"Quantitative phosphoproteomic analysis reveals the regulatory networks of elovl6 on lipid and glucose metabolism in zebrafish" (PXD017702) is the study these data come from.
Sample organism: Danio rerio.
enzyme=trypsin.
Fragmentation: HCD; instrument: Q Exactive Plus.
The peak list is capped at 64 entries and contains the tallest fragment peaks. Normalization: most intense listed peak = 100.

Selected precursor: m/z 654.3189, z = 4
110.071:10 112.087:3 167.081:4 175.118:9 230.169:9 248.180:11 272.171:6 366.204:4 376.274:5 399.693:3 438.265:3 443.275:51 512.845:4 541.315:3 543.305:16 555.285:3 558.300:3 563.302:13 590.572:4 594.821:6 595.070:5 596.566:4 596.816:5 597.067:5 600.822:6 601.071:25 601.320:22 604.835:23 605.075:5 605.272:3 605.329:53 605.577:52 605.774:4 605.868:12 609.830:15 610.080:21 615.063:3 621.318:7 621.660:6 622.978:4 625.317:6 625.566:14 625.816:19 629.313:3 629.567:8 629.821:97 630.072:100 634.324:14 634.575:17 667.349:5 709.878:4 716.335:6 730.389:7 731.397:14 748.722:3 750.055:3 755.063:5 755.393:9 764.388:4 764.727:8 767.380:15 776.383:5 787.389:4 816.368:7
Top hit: no reliable match